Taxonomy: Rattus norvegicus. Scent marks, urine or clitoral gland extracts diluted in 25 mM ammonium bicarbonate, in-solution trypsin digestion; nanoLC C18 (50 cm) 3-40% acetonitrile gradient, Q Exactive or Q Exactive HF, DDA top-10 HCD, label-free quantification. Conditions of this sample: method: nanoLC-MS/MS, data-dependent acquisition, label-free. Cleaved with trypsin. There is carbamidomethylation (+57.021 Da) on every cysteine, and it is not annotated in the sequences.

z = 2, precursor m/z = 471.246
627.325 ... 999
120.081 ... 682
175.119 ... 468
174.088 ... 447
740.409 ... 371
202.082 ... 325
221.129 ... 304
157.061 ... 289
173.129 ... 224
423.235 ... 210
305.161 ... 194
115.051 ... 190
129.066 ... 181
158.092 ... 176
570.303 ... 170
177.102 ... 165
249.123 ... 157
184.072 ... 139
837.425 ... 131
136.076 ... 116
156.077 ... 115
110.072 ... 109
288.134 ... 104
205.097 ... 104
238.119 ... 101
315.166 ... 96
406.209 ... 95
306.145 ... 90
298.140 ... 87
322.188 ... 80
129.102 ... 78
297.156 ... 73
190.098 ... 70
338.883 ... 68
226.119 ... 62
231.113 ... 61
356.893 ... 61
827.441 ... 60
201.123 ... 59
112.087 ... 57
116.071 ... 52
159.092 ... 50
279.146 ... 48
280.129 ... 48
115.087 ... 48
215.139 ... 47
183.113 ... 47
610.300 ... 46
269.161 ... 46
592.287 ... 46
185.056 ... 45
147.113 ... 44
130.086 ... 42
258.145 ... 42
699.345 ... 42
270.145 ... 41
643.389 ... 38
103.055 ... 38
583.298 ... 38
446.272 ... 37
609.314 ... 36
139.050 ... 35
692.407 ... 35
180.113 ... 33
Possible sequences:
* NSLGFTFR (0.99)
Molecular formula: C43H64N12O12
Matched intensity: 72%
Bonds covered: 7 of 7
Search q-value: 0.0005
Protein match: Alpha-2u globulin (Obp3, Q63213)
Protein positions: 69-76
Taxon: Rattus norvegicus
Specificity: one end was not made by the enzyme
Peak assignments: 112.09: Imm-R-17; 120.08: Imm-F; 158.09: y1-17; 173.13: int(SL-28); 174.09: a2; 175.12: y1; 177.10: int(GF-28); 183.11: int(SL-18); 184.07: b2-18; 185.06: b2-17; 201.12: int(SL); 202.08: b2; 205.10: int(GF); 221.13: int(FT-28); 231.11: int(FT-18); 249.12: int(FT); 258.15: int(SLG); 288.13: int(GFT-18); 297.16: b3-18; 298.14: b3-17; 305.16: y2-17; 306.15: int(GFT); 315.17: b3; 322.19: y2; 406.21: y3-17; 423.24: y3; 570.30: y4; 609.31: y5-18; 610.30: y5-17; 627.33: y5; 740.41: y6; 827.44: y7